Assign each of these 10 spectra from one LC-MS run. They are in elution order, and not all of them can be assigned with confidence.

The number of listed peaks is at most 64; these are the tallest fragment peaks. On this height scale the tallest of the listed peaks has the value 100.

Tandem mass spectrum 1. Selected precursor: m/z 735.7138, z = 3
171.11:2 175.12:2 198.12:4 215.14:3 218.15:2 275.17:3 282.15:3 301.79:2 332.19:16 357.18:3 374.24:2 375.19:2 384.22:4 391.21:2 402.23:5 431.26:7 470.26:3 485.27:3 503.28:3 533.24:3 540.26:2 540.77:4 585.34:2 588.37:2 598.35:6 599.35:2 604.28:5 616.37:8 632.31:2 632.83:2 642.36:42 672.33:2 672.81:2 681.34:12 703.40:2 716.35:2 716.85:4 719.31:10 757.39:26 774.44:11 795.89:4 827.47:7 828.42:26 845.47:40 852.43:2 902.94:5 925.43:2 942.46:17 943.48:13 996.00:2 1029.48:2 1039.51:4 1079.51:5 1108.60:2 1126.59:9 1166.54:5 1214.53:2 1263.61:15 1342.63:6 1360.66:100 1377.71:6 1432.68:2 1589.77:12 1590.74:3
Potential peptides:
* KSSVTISAAPPSHNAN[Deamidated]GGPVGGAK (99%)
Marked peaks:
| m/z | ion |
|---|---|
| 218.15 | y2+ |
| 275.17 | y3+ |
| 332.19 | y4+ |
| 431.26 | y5+ |
| 585.34 | y7+ |
| 642.36 | y8+ |
| 757.39 | y9+ |
| 828.42 | y10+ |
| 942.46 | y11+ |
| 1079.51 | y12+ |
| 540.26 | y12++ |
| 1263.61 | y14+ |
| 632.31 | y14++ |
| 1360.66 | y15+ |
| 716.35 | y16++ |
| 1589.77 | y18+ |
| 402.23 | b4+ |
| 503.28 | b5+ |
| 616.37 | b6+ |
| 703.40 | b7+ |
| 774.44 | b8+ |
| 845.47 | b9+ |
| 1377.71 | b14+ |
| 925.43 | y11-NH3+ |
| 943.48 | y21-NH3++ |
| 198.12 | b2-H2O+ |
| 384.22 | b4-H2O+ |
| 485.27 | b5-H2O+ |
| 598.35 | b6-H2O+ |
| 599.35 | b6-NH3+ |
| 827.47 | b9-H2O+ |
| 1108.60 | b12-H2O+ |
| 374.24 | a4+ |
| 588.37 | a6+ |
| 215.14 | internal TI |
| 282.15 | internal PPS |
| 375.19 | internal SSVT |
| 604.28 | internal PPSHNA |

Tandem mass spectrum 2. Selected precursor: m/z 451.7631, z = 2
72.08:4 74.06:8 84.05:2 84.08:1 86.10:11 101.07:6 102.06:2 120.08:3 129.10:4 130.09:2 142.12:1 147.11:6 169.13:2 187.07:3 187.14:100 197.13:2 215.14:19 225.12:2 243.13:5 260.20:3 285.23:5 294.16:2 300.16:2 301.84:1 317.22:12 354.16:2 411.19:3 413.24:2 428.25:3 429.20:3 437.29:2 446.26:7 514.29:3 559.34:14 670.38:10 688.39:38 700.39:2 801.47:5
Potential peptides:
* TLELEGLK (99%)
Marked peaks:
| m/z | ion |
|---|---|
| 147.11 | y1+ |
| 260.20 | y2+ |
| 317.22 | y3+ |
| 446.26 | y4+ |
| 559.34 | y5+ |
| 688.39 | y6+ |
| 801.47 | y7+ |
| 215.14 | b2+ |
| 129.10 | y1-H2O+ |
| 130.09 | y1-NH3+ |
| 428.25 | y4-H2O+ |
| 670.38 | y6-H2O+ |
| 197.13 | b2-H2O+ |
| 74.06 | a1+ |
| 187.14 | a2+ |
| 187.07 | internal EG |
| 225.12 | internal LE-H2O |
| 243.13 | internal LE |
| 300.16 | internal LEG |
| 413.24 | internal LEGL |
| 429.20 | internal ELEG |
| 84.05 | E-H2O immonium |
| 84.08 | K-NH3 immonium |
| 86.10 | L/I immonium |
| 102.06 | E immonium |

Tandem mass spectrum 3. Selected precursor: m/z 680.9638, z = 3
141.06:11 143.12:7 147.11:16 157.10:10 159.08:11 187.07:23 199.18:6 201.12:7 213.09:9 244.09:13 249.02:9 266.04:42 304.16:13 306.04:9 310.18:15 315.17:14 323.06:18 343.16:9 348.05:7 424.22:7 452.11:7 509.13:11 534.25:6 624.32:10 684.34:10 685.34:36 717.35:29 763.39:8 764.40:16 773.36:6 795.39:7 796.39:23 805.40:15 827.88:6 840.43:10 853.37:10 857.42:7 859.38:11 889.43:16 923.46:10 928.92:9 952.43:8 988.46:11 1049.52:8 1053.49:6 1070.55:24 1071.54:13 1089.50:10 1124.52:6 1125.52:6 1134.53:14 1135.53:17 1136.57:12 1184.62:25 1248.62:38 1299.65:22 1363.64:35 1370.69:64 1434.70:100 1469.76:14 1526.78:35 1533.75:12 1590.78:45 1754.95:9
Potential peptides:
* NC[Trioxidation]GEGVADIFM[Oxidation]RPYNYK (90%)
Marked peaks:
| m/z | ion |
|---|---|
| 147.11 | y1+ |
| 310.18 | y2+ |
| 424.22 | y3+ |
| 684.34 | y5+ |
| 840.43 | y6+ |
| 1134.53 | y8+ |
| 624.32 | y9++ |
| 717.35 | y11++ |
| 795.39 | y13++ |
| 266.04 | b2+ |
| 323.06 | b3+ |
| 452.11 | b4+ |
| 509.13 | b5+ |
| 685.34 | y11-CH4SO++ |
| 249.02 | b2-NH3+ |
| 306.04 | b3-NH3+ |
| 244.09 | internal GEG |
| 343.16 | internal GEGV |
| 1135.53 | y8+ isotope |

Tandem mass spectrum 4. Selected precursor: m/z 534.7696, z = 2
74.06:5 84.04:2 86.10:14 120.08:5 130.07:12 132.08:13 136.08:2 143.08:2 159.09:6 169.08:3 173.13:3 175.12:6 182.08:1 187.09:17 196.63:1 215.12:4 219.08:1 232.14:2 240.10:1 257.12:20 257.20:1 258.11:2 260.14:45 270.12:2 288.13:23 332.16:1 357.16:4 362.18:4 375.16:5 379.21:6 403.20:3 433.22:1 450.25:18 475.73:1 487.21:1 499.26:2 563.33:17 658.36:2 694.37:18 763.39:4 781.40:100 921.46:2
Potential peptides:
* TWSMLAFGR (99%)
Marked peaks:
| m/z | ion |
|---|---|
| 175.12 | y1+ |
| 232.14 | y2+ |
| 379.21 | y3+ |
| 450.25 | y4+ |
| 563.33 | y5+ |
| 694.37 | y6+ |
| 781.40 | y7+ |
| 288.13 | b2+ |
| 375.16 | b3+ |
| 215.12 | y2-NH3+ |
| 362.18 | y3-NH3+ |
| 433.22 | y4-NH3+ |
| 763.39 | y7-H2O+ |
| 475.73 | y8-NH3++ |
| 270.12 | b2-H2O+ |
| 357.16 | b3-H2O+ |
| 74.06 | a1+ |
| 260.14 | a2+ |
| 219.08 | internal SM |
| 332.16 | internal SML |
| 403.20 | internal SMLA |
| 86.10 | L/I immonium |
| 120.08 | F immonium |
| 159.09 | W immonium |

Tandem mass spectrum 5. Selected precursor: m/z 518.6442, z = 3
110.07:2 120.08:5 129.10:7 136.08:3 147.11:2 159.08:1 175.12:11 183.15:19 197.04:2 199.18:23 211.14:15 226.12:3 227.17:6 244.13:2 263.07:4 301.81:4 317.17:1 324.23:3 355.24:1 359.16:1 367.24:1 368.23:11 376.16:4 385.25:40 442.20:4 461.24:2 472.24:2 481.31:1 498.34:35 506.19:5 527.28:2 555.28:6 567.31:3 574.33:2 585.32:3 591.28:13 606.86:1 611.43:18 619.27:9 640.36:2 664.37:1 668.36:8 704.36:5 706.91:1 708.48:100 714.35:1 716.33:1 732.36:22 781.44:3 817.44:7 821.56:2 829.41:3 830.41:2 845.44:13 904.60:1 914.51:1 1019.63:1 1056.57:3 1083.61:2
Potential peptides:
* LLDKDM[Oxidation]IPIIPLR picked at isotope +1 (99%)
Marked peaks:
| m/z | ion |
|---|---|
| 175.12 | y1+ |
| 385.25 | y3+ |
| 498.34 | y4+ |
| 611.43 | y5+ |
| 708.48 | y6+ |
| 821.56 | y7+ |
| 1083.61 | y9+ |
| 227.17 | b2+ |
| 585.32 | b5+ |
| 732.36 | b6+ |
| 845.44 | b7+ |
| 367.24 | y3-H2O+ |
| 368.23 | y3-NH3+ |
| 481.31 | y4-NH3+ |
| 904.60 | y8-CH4SO+ |
| 1019.63 | y9-CH4SO+ |
| 567.31 | b5-H2O+ |
| 668.36 | b6-CH4SO+ |
| 714.35 | b6-H2O+ |
| 781.44 | b7-CH4SO+ |
| 199.18 | a2+ |
| 704.36 | a6+ |
| 183.15 | internal IP-CO |
| 211.14 | internal IP |
| 244.13 | internal DK |
| 263.07 | internal DM[Oxidation] |
| 324.23 | internal IPI |
| 376.16 | internal DM[Oxidation]I |
| 472.24 | internal LDKD |
| 506.19 | internal DKDM[Oxidation] |

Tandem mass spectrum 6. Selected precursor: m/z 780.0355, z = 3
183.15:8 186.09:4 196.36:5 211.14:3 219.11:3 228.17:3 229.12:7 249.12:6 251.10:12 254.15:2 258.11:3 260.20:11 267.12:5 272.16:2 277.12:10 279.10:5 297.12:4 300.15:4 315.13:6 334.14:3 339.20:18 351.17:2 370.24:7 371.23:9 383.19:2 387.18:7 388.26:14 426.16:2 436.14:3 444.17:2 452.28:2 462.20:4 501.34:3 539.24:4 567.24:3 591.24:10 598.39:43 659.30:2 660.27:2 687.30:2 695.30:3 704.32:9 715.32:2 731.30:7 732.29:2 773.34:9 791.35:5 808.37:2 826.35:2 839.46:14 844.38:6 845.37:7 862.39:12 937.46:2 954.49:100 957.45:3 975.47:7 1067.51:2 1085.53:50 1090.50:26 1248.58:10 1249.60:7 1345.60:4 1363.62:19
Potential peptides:
* FEGQELSAIDYMDD[Dehydrated]GSPIQLK (70%)
* FEGQELSAIDYMDDGS[Dehydrated]PIQLK (15%)
The peaks do not settle the modification site.
Marked peaks (first sequence):
| m/z | ion |
|---|---|
| 260.20 | y2+ |
| 388.26 | y3+ |
| 501.34 | y4+ |
| 598.39 | y5+ |
| 839.46 | y8+ |
| 954.49 | y9+ |
| 1085.53 | y10+ |
| 1248.58 | y11+ |
| 1363.62 | y12+ |
| 277.12 | b2+ |
| 334.14 | b3+ |
| 462.20 | b4+ |
| 591.24 | b5+ |
| 704.32 | b6+ |
| 791.35 | b7+ |
| 862.39 | b8+ |
| 975.47 | b9+ |
| 1090.50 | b10+ |
| 370.24 | y3-H2O+ |
| 371.23 | y3-NH3+ |
| 937.46 | y9-NH3+ |
| 1067.51 | y10-H2O+ |
| 1345.60 | y12-H2O+ |
| 687.30 | b6-NH3+ |
| 773.34 | b7-H2O+ |
| 844.38 | b8-H2O+ |
| 845.37 | b8-NH3+ |
| 249.12 | a2+ |
| 183.15 | internal PI-CO |
| 186.09 | internal GQ |
| 211.14 | internal PI |
| 229.12 | internal ID |
| 251.10 | internal DY-CO |
| 254.15 | internal LSA-H2O |
| 258.11 | internal QE |
| 272.16 | internal LSA |
| 279.10 | internal DY |
| 297.12 | internal EGQ-H2O |
| 300.15 | internal AID |
| 315.13 | internal EGQ |
| 339.20 | internal PIQ |
| 444.17 | internal EGQE |
| 452.28 | internal PIQL |

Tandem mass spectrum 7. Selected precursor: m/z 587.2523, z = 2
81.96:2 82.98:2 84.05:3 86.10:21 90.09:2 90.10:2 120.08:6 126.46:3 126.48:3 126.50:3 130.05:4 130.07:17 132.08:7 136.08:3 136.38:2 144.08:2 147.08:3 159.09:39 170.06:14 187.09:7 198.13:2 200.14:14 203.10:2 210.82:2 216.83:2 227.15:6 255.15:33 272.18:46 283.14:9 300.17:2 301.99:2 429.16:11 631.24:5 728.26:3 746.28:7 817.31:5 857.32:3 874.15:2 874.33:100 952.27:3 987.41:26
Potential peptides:
* WLGGEWFEQ with a sodium ion in place of a proton (+21.982 Da) (unlocalised) (90%)
Marked peaks:
| m/z | ion |
|---|---|
| 147.08 | y1+ |
| 631.24 | y4+ |
| 817.31 | y6+ |
| 874.33 | y7+ |
| 987.41 | y8+ |
| 300.17 | b2+ |
| 130.05 | y1-NH3+ |
| 857.32 | y7-NH3+ |
| 272.18 | a2+ |
| 84.05 | E-H2O immonium |
| 86.10 | L/I immonium |
| 120.08 | F immonium |
| 159.09 | W immonium |

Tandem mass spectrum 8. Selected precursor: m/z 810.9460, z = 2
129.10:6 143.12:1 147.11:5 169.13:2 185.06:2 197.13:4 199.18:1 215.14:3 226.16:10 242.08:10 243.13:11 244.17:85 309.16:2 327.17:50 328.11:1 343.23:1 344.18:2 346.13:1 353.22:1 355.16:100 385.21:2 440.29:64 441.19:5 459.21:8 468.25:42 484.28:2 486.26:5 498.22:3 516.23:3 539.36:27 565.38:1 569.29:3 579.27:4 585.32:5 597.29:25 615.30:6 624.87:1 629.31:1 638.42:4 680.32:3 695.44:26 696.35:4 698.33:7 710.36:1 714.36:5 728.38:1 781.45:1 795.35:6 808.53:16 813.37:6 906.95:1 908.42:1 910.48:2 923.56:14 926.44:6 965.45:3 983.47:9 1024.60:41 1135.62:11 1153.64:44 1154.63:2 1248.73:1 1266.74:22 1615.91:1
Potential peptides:
* SN[Ammonia-loss]GIIETDLGVVPVPK (70%)
Marked peaks:
| m/z | ion |
|---|---|
| 147.11 | y1+ |
| 244.17 | y2+ |
| 343.23 | y3+ |
| 440.29 | y4+ |
| 539.36 | y5+ |
| 638.42 | y6+ |
| 695.44 | y7+ |
| 808.53 | y8+ |
| 923.56 | y9+ |
| 1024.60 | y10+ |
| 1153.64 | y11+ |
| 1266.74 | y12+ |
| 185.06 | b2+ |
| 242.08 | b3+ |
| 355.16 | b4+ |
| 468.25 | b5+ |
| 597.29 | b6+ |
| 698.33 | b7+ |
| 813.37 | b8+ |
| 926.44 | b9+ |
| 983.47 | b10+ |
| 129.10 | y1-H2O+ |
| 226.16 | y2-H2O+ |
| 1248.73 | y12-H2O+ |
| 624.87 | y12-H2O++ |
| 579.27 | b6-H2O+ |
| 680.32 | b7-H2O+ |
| 795.35 | b8-H2O+ |
| 965.45 | b10-H2O+ |
| 327.17 | a4+ |
| 569.29 | a6+ |
| 169.13 | internal VP-CO |
| 197.13 | internal VP |
| 215.14 | internal IE-CO |
| 243.13 | internal IE |
| 328.11 | internal ETD-H2O |
| 344.18 | internal IET |
| 346.13 | internal ETD |
| 353.22 | internal GVVP |
| 385.21 | internal DLGV |
| 459.21 | internal IETD |

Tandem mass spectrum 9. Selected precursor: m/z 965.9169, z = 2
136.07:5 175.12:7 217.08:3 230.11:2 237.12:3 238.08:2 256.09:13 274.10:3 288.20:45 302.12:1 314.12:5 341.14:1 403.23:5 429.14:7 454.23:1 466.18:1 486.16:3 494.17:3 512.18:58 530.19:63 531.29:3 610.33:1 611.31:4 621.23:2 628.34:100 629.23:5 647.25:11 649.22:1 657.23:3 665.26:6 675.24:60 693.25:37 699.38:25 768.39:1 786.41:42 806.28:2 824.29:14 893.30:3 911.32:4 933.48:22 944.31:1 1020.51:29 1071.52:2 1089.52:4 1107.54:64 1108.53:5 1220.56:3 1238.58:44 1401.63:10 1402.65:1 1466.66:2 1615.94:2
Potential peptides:
* C[Pyro-carbamidomethyl]LGDTYMSSFSAPGADLR (70%)
Marked peaks:
| m/z | ion |
|---|---|
| 175.12 | y1+ |
| 288.20 | y2+ |
| 403.23 | y3+ |
| 531.29 | y5+ |
| 628.34 | y6+ |
| 699.38 | y7+ |
| 786.41 | y8+ |
| 933.48 | y9+ |
| 1020.51 | y10+ |
| 1107.54 | y11+ |
| 1238.58 | y12+ |
| 314.12 | b3+ |
| 429.14 | b4+ |
| 530.19 | b5+ |
| 693.25 | b6+ |
| 824.29 | b7+ |
| 911.32 | b8+ |
| 610.33 | y6-H2O+ |
| 611.31 | y6-NH3+ |
| 1220.56 | y12-H2O+ |
| 512.18 | b5-H2O+ |
| 675.24 | b6-H2O+ |
| 806.28 | b7-H2O+ |
| 665.26 | a6+ |
| 217.08 | internal DT |
| 256.09 | internal GDT-H2O |
| 274.10 | internal GDT |
| 341.14 | internal PGAD |
| 454.23 | internal PGADL |
| 136.07 | Y immonium |

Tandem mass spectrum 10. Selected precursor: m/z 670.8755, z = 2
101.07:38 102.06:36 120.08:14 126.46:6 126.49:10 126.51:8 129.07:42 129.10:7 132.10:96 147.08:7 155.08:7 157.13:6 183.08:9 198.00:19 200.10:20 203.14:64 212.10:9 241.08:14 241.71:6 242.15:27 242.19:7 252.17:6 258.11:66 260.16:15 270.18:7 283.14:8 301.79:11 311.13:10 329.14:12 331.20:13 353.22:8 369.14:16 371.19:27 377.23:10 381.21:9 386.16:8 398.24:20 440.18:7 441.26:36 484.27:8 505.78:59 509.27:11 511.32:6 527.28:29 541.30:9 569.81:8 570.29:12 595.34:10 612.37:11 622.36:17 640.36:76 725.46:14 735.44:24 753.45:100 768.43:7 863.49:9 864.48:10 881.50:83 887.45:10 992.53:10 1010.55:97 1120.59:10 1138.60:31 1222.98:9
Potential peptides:
* [Formyl]-KIQELLQEAGAL (80%)
Marked peaks:
| m/z | ion |
|---|---|
| 132.10 | y1+ |
| 203.14 | y2+ |
| 260.16 | y3+ |
| 331.20 | y4+ |
| 270.18 | b2+ |
| 398.24 | b3+ |
| 527.28 | b4+ |
| 640.36 | b5+ |
| 753.45 | b6+ |
| 377.23 | b6++ |
| 881.50 | b7+ |
| 441.26 | b7++ |
| 1010.55 | b8+ |
| 505.78 | b8++ |
| 541.30 | b9++ |
| 1138.60 | b10+ |
| 569.81 | b10++ |
| 242.15 | y3-H2O+ |
| 570.29 | y6-H2O+ |
| 252.17 | b2-H2O+ |
| 381.21 | b3-NH3+ |
| 509.27 | b4-H2O+ |
| 622.36 | b5-H2O+ |
| 735.44 | b6-H2O+ |
| 863.49 | b7-H2O+ |
| 864.48 | b7-NH3+ |
| 992.53 | b8-H2O+ |
| 1120.59 | b10-H2O+ |
| 129.10 | a1+ |
| 242.19 | a2+ |
| 612.37 | a5+ |
| 725.46 | a6+ |
| 129.07 | internal AG |
| 200.10 | internal AGA |
| 258.11 | internal QE |
| 311.13 | internal QEA-H2O |
| 329.14 | internal QEA |
| 371.19 | internal IQE |
| 386.16 | internal QEAG |
| 484.27 | internal IQEL |
| 102.06 | E immonium |

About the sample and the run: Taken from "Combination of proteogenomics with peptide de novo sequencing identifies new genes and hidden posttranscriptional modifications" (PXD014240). The sample under study is from Sordaria macrospora. The sample: strain: R19027 (wild type); genotype: wild type; genome: PRJNA391581; material: mycelium; time: 7 days; medium: BMM liquid medium; method: trypsin digestion, pH 8. The proteins had been digested by trypsin.